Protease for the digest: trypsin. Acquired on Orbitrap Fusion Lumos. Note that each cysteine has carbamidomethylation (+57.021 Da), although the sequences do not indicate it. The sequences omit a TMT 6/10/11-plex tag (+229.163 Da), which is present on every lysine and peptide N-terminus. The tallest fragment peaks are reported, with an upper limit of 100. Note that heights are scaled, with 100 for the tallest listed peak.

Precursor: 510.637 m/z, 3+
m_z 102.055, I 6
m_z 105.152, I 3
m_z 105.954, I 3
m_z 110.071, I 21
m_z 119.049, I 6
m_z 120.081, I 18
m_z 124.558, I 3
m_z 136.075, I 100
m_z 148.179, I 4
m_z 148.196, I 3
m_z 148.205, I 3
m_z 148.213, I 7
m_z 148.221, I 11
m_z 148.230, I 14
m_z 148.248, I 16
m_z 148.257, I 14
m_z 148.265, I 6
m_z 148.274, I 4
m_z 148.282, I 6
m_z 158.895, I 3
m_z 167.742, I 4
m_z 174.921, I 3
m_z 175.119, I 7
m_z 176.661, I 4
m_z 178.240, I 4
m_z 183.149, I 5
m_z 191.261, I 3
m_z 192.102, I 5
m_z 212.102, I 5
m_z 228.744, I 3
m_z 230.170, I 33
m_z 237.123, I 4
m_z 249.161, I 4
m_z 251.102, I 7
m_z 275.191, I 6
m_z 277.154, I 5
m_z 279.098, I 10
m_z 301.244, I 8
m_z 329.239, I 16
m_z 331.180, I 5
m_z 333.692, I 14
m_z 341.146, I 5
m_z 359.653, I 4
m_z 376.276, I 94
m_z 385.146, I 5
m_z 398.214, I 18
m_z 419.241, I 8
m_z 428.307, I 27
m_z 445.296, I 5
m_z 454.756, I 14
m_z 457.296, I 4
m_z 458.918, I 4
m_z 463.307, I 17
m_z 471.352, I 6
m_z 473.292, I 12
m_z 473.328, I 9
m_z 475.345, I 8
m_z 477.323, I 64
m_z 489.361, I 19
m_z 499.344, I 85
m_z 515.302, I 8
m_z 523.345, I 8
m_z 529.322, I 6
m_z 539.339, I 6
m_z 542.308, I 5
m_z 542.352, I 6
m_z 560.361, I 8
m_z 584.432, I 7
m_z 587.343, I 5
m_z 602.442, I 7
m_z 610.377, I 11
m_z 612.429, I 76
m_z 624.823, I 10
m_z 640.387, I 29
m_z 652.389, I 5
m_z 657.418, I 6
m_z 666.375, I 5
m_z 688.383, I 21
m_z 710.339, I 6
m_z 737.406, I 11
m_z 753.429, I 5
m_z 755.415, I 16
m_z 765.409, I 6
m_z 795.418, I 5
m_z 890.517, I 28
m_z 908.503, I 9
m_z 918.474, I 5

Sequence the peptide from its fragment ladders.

Precursor (3+) at m/z 510.637: neutral mass 1528.889 Da.

From the C-terminus, the y series, with water plus one proton (19.018) as its origin:
y1 376.276: +357.258 = K(+229.16)
y2 477.323: +101.047 = T
y3 640.387: +163.064 = Y
y4 755.415: +115.028 = D
y5 918.474: +163.059 = Y
From the last y ion to the intact peptide (MH+): 611.42 = a gap (residues unknown)

From the N-terminus, the b series, with one proton (1.007) as its origin:
b1 329.239: +328.232 = V with the terminal +229.16
b2 428.307: +99.068 = V
b3 499.344: +71.037 = A
b4 612.429: +113.085 = L/I
b6 890.517: +278.088 = perhaps D + Y, or M + M(+15.99) (order unknown)
The gap from the last b ion to the whole peptide (MH+, less water) is 621.37, which corresponds to a gap (residues unknown)

Match = VVAIYDYTK, mass (calc.) = 1528.891 Da. Note that the steps do not separate L from I.

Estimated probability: 0.99
Fragment assignments:
- 136.075: Imm-Y
- 230.170: tag ion
- 249.161: internal IY-CO
- 251.102: internal YD-CO
- 277.154: internal IY
- 279.098: internal YD
- 301.244: a1
- 329.239: b1
- 376.276: y1
- 428.307: b2
- 471.352: a3
- 477.323: y2
- 499.344: b3
- 584.432: a4
- 612.429: b4
- 640.387: y3
- 737.406: y4-H2O
- 755.415: y4
- 890.517: b6
- 918.474: y5